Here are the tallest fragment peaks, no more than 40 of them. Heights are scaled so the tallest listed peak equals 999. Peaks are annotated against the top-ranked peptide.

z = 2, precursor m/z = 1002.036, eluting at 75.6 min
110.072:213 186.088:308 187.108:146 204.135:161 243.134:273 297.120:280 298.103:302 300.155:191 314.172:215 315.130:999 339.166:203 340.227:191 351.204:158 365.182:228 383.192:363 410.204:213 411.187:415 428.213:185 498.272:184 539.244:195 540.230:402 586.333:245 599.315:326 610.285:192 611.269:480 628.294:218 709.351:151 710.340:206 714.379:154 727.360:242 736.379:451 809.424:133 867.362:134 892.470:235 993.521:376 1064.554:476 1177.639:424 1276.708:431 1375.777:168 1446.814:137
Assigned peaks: 204.135 is y2, 351.204 is y3, 498.272 is y4, 599.315 is y5, 736.379 is y6, 892.470 is y8, 993.521 is y9, 1064.554 is y10, 1177.639 is y11, 1276.708 is y12, 1375.777 is y13, 1446.814 is y14, 186.088 is b2, 315.130 is b3, 428.213 is b4, 628.294 is b6, 727.360 is b7, 187.108 is y2-NH3, 297.120 is b3-H2O, 298.103 is b3-NH3, 410.204 is b4-H2O, 411.187 is b4-NH3, 539.244 is b5-H2O, 540.230 is b5-NH3, 610.285 is b6-H2O, 611.269 is b6-NH3, 709.351 is b7-H2O, 710.340 is b7-NH3, 243.134 is internal EI, 300.155 is internal GEI, 314.172 is internal IEA, 110.072 is imm. H
Proposed sequence: QGEIEAVVIATGVHTFFGK
Assignment confidence: tentative
Other candidates: QGELEAVVIATGVHTFFGK (tentative)
Observed mass: 2002.057 Da

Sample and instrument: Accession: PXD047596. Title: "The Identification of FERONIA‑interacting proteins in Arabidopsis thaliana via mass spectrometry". Sample: Arabidopsis thaliana. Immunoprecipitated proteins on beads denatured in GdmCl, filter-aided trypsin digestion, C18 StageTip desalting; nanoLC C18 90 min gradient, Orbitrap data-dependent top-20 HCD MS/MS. Digestion of the proteins employed trypsin. Run on Q Exactive HF-X, fragmented with HCD.